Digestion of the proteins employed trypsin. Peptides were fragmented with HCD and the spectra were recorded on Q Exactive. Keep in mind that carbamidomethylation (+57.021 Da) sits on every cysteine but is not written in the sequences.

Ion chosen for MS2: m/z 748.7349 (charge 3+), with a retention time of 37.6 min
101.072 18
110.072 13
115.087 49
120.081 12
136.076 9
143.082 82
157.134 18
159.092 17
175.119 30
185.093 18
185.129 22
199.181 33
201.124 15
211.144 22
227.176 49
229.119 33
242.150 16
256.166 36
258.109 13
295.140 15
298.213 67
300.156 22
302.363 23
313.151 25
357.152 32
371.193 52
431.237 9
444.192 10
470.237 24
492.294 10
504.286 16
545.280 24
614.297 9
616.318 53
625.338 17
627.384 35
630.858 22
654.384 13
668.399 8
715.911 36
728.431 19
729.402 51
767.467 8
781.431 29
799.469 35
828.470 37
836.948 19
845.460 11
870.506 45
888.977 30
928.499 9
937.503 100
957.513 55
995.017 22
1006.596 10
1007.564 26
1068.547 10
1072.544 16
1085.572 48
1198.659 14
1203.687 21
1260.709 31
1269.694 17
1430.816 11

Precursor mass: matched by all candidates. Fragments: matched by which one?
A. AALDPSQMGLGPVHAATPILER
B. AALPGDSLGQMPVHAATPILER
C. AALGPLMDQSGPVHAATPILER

Which one? A, AALDPSQMGLGPVHAATPILER. Matched b and y ions by option: 20 for A, 11 for B and 13 for C.

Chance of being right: 99%
Peaks accounted for:
immonium Q: 101.072
immonium H: 110.072
a2: 115.087
b2: 143.082
int. AL-CO: 157.134
y1: 175.119
int. PS: 185.093
int. AL: 185.129
int. IL-CO: 199.181
int. LD-CO: 201.124
int. PI: 211.144
int. IL: 227.176
int. LD: 229.119
b3: 256.166
int. PSQ-H2O: 295.140
int. ALD: 300.156
int. PSQ: 313.151
b4: 371.193
int. PSQM: 444.192
y9++: 504.286
int. PSQMGL: 614.297
y5: 627.384
y12++: 630.858
y14++: 715.911
y6: 728.431
y15++: 781.431
y7: 799.469
y16-NH3++: 836.948
y16++: 845.460
y8: 870.506
y17++: 888.977
y18-H2O++: 928.499
y18++: 937.503
y19++: 995.017
y9: 1007.564
y11: 1203.687
y12: 1260.709
y14: 1430.816